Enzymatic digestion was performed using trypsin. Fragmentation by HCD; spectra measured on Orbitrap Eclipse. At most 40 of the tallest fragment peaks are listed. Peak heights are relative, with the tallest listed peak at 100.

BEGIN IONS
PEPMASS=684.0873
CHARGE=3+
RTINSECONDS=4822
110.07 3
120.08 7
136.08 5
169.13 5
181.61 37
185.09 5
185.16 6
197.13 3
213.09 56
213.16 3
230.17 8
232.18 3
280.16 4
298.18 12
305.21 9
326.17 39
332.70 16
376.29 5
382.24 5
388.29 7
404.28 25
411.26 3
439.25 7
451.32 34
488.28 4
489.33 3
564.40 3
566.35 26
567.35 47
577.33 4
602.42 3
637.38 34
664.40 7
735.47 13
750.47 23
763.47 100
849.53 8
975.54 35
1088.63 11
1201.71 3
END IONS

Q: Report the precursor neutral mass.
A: In daltons, 2049.240, from (m/z − 1.00728) × 3.

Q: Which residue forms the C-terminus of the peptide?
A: Lysine, written K.

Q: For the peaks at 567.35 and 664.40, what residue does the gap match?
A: The spacing of 97.05 matches proline (P), whose residue mass is 97.05.

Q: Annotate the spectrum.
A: 451.32 (y1), 566.35 (y2), 637.38 (y3), 750.47 (y4), 849.53 (y5), 404.28 (b1), 567.35 (b2), 664.40 (b3), 763.47 (b4), 975.54 (b6), 1088.63 (b7), 1201.71 (b8), 376.29 (a1), 735.47 (a4), 169.13 (internal PV-CO), 185.09 (internal PD-CO), 185.16 (internal LV-CO), 197.13 (internal PV), 213.09 (internal PD), 213.16 (internal LV), 326.17 (internal PDL), 439.25 (internal PDLL), 136.08 (imm. Y), 305.21 (cleaved tag)

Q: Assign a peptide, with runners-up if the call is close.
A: (tmtpro)-VYPVPDLLVIADK(tmtpro)
Assignment confidence: 0.99

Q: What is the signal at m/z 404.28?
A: What appears at m/z 404.28 is b1, namely the first residue (V), charge 1+.

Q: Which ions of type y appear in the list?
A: y1, y2, y3, y4 and y5.